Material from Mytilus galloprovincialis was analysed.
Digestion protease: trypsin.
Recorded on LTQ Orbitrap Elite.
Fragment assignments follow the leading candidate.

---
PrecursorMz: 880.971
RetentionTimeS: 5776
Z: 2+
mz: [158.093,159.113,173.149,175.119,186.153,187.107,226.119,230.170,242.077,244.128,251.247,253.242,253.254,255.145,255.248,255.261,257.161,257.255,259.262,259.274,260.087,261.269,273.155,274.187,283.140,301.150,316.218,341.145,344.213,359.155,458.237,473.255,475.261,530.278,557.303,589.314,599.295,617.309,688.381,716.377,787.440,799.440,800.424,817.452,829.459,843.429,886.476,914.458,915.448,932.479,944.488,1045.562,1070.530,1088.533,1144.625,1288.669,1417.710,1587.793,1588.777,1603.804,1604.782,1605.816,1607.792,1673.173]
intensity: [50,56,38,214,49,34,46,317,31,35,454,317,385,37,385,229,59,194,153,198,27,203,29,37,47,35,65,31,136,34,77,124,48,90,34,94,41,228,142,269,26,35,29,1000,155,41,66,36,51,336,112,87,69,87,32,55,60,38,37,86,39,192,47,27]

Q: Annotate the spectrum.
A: 175.119 [y1+ +R], 274.187 [y2+ +V], 475.261 [y5+ +GGS], 817.452 [y9+], 932.479 [y10+ +N[+0.9840]], 1045.562 [y11+ +I], 1144.625 [y12+ +V], 344.213 [b1+ +[+229.1629]-N], 473.255 [b2+ +E], 530.278 [b3+ +G], 617.309 [b4+ +S], 716.377 [b5+ +V], 829.459 [b6+ +I], 944.488 [b7+ +N[+0.9840]], 1088.533 [b9+ +GS], 158.093 [y1-NH3+], 257.161 [y2-NH3+], 458.237 [y5-NH3+], 557.303 [y6-NH3+], 799.440 [y9-H2O+], 800.424 [y9-NH3+], 915.448 [y10-NH3+], 599.295 [b4-H2O+], 1070.530 [b9-H2O+], 316.218 [a1+], 589.314 [a4+], 688.381 [a5+], 159.113 [internal SV-CO], 187.107 [internal SV], 226.119 [internal GSV-H2O], 242.077 [internal N[+0.9840]GS-H2O], 244.128 [internal GSV], 260.087 [internal N[+0.9840]GS], 301.150 [internal VGGS], 359.155 [internal N[+0.9840]GSV], 230.170 [intact tag]

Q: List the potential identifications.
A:
#1 [+229.1629]-NEGSVIN[+0.9840]GSVVGGSVR | 0.99